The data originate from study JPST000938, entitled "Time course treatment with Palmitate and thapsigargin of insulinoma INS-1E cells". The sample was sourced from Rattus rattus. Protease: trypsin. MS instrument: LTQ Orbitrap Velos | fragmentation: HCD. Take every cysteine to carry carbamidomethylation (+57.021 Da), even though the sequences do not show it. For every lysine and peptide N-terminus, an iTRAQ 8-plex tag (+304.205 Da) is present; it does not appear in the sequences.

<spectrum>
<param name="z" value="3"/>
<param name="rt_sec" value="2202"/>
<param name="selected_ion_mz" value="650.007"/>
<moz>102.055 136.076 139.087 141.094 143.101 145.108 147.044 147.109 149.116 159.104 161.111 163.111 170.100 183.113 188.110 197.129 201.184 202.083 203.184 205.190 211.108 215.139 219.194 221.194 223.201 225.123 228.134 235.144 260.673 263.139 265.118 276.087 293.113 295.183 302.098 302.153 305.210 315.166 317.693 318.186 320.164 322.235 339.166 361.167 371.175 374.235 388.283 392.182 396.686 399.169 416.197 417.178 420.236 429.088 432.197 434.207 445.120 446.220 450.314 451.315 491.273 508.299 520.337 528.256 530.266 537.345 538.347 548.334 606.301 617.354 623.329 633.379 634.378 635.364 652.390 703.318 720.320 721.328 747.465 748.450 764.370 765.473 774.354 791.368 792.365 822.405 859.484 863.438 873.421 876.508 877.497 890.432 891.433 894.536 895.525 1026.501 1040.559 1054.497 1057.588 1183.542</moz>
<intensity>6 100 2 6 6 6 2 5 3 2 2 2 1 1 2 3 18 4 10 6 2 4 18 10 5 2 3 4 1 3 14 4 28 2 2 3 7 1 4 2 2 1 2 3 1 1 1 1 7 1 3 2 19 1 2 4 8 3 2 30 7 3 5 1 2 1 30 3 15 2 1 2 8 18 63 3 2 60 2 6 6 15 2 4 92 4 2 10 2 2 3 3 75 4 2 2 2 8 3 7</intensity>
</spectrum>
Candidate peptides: {"DADDAVYELNSK": "99%"}
Formula: C70[13C]14H134N20[15N]2O30
Monoisotopic mass: 1947.0047 Da
Intensity explained: 77%
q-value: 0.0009
From protein: Serine/arginine-rich splicing factor 6 (Srsf6, G3V6S8)
Neutral mass: 1946.999 Da
Peak assignments:
ion	m/z
E immonium	102.055
Y immonium	136.076
internal NS	202.083
internal LN	228.134
internal VY-CO	235.144
y2-H2O^2+	260.673
internal VY	263.139
internal YE-CO	265.118
internal YE	293.113
internal ADD	302.098
whole tag	305.210
internal LNS	315.166
y3-H2O^2+	317.693
y3-NH3^2+	318.186
y4-H2O^2+	374.235
internal VYE	392.182
b1	420.236
y1	451.315
b2	491.273
y2-H2O	520.337
y2	538.347
b3	606.301
y3-H2O	634.378
y3-NH3	635.364
y3	652.390
b4-H2O	703.318
b4	721.328
y4-H2O	747.465
y4-NH3	748.450
a5	764.370
y4	765.473
b5-H2O	774.354
b5	792.365
a6	863.438
b6-H2O	873.421
y5-H2O	876.508
y5-NH3	877.497
b6	891.433
a7	1026.501
y6-NH3	1040.559
b7	1054.497
y6	1057.588
b8	1183.542